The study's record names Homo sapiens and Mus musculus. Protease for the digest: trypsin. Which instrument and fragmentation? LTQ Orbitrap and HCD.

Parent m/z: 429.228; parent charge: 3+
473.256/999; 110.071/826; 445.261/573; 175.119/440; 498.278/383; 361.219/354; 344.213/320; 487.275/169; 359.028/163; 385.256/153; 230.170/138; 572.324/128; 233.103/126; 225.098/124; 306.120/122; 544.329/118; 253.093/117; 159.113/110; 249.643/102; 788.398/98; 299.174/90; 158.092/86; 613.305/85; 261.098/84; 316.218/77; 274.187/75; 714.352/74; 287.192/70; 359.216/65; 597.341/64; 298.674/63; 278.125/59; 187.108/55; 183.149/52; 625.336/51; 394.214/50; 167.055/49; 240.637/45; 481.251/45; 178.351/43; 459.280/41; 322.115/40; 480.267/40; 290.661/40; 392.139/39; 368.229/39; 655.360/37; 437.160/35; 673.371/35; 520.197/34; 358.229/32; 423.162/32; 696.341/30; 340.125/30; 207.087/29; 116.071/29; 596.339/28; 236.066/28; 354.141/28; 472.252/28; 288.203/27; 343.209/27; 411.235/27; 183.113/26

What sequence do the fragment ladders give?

The precursor sits at m/z 429.228 with charge 3+, so the neutral mass is 1284.662 Da.

Starting from water plus a proton (19.018), the y series reads from the C-terminus:
y1 175.119: +156.101 = R
y2 274.187: +99.068 = V
y3 361.219: +87.032 = S
y4 498.278: +137.059 = H
y5 613.305: +115.027 = D
y6 714.352: +101.047 = T
Difference between MH+ and the last y ion: 571.32 = a gap of unknown composition

b series, reading in from the N-terminus, initial value a proton (1.007):
b1 287.192: +286.185 = G with the terminal +229.16
b2 344.213: +57.021 = G
b3 473.256: +129.043 = E
b4 572.324: +99.068 = V
b5 673.371: +101.047 = T
b6 788.398: +115.027 = D

Peptide: [+229.1629]-GGEVTDHSVR | calculated mass: 1284.663 Da.

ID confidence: 0.99
Fragment assignments: 110.071 immonium H, 158.092 y(1)-NH3, 159.113 internal SV-CO, 175.119 y(1), 187.108 internal SV, 207.087 internal HS-H2O, 225.098 internal HS, 230.170 intact tag, 240.637 y(4)-H2O 2+, 249.643 y(4) 2+, 253.093 internal DH, 274.187 y(2), 287.192 b(1), 316.218 a(2), 322.115 internal DHS-H2O, 340.125 internal DHS, 343.209 y(3)-H2O, 344.213 b(2), 354.141 internal TDH, 361.219 y(3), 445.261 a(3), 473.256 b(3), 480.267 y(4)-H2O, 481.251 y(4)-NH3, 498.278 y(4), 544.329 a(4), 572.324 b(4), 613.305 y(5), 655.360 b(5)-H2O, 673.371 b(5), 696.341 y(6)-H2O, 714.352 y(6), 788.398 b(6)